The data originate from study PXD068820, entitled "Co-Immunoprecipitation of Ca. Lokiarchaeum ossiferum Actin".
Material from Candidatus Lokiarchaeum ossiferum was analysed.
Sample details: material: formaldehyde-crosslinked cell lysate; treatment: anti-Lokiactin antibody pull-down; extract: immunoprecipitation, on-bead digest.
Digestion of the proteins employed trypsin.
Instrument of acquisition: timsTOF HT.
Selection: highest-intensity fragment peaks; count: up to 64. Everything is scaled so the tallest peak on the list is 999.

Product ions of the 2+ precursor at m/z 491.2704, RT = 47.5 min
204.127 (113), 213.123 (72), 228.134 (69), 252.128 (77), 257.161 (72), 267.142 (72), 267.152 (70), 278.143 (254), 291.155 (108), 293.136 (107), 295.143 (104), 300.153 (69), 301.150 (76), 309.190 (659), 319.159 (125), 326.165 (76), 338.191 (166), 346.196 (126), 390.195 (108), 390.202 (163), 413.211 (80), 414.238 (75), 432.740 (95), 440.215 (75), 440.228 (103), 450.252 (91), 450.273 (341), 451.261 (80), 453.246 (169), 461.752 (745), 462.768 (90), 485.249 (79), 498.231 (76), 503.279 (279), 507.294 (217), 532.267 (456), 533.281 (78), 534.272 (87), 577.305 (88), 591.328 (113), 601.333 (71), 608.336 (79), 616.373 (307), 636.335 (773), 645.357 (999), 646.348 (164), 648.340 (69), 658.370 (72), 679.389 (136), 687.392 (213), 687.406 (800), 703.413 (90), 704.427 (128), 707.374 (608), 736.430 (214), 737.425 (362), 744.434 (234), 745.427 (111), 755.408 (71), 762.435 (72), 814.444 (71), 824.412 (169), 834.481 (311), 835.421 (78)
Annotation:
| m/z | ion |
|---|---|
| 319.159 | y3 +DGK |
| 390.195 | y4 +A |
| 503.279 | y5 +L |
| 616.373 | y6 +I |
| 687.406 | y7 +A |
| 834.481 | y8 +F |
| 295.143 | b2 +FF |
| 835.421 | b8 |
| 301.150 | y3-H2O |
| 267.152 | a2 |
| 338.191 | a3 |
What it could be:
1) FFAILADGK (confidence 99%)
Modified residues: none
Molecular formula: C48H72N10O12
Backbone bonds with an ion: 7 of 8
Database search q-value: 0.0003
Protein match: MoaD/ThiS family protein (NEF87_001214, A0ABY6HQS6)
Protein positions: 37-45
Precursor neutral mass: 980.526 Da
Residues whose order the peaks leave open: D7-G8